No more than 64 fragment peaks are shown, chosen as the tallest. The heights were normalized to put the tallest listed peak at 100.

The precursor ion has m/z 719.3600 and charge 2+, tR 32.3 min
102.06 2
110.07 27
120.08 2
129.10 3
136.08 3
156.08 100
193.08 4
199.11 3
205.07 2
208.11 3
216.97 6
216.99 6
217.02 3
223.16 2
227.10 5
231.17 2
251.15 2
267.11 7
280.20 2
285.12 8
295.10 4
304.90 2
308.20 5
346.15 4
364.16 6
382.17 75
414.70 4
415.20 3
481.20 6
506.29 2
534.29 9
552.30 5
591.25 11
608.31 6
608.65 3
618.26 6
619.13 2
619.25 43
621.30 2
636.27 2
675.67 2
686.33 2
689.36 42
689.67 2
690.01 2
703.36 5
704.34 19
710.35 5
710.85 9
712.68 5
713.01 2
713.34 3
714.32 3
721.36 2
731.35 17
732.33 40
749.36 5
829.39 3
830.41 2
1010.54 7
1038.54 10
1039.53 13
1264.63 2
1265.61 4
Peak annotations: 102.06 = imm E; 110.07 = imm H; 156.08 = y1; 199.11 = int(PT); 208.11 = b2-H2O; 223.16 = int(HI-CO); 227.10 = int(PE); 251.15 = int(HI); 267.11 = y2-H2O; 285.12 = y2; 308.20 = int(IPP); 364.16 = y3-H2O; 382.17 = y3; 414.70 = b8-H2O²⁺; 415.20 = b8-NH3²⁺; 481.20 = b5-H2O; 534.29 = int(PPIPE); 618.26 = b6-H2O; 619.25 = b6-NH3; 621.30 = int(PTGDHI); 636.27 = b6; 689.36 = y6; 710.35 = parent-H2O²⁺; 710.85 = parent-NH3²⁺; 721.36 = a7; 731.35 = b7-H2O; 732.33 = b7-NH3; 749.36 = b7; 829.39 = b8-NH3; 1038.54 = b10-H2O; 1039.53 = b10-NH3; 1264.63 = b12-H2O; 1265.61 = b12-NH3
Proposed peptide: QPTGDHIPPIPEH
Probability correct: 0.90
Mods: none
Molecular formula: C64H96N18O20
Error: +0.4 ppm
Matched intensity: 79%
Bond coverage: 5 of 12
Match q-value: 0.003

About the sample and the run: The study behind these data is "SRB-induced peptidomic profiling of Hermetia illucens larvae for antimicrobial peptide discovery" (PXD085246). Sample from Hermetia illucens. The study looks for antimicrobial peptides that black soldier fly larvae make when challenged with the sulfate-reducing bacterium Desulfovibrio vulgaris. Fifth-instar larvae injected with D. vulgaris were compared with untreated control larvae by peptidomics, and upregulated peptides were screened as antimicrobial candidates. Whole larvae collected 24 h after injection were ground in liquid nitrogen and lysed in 8 M urea with protease inhibitor, sonicated and centrifuged; peptides were collected by ultrafiltration and analysed by EASY-nLC 1200 nanoLC-MS/MS on a Q Exactive HF-X. Recorded for this sample: material: whole larvae; time: fifth-instar larvae, 24 h after challenge; treatment: untreated control; extract: 8 M urea lysate, ultrafiltration filtrate (peptides). Note that the peptides were measured with no protease digestion. Setup: Q Exactive HF-X, HCD.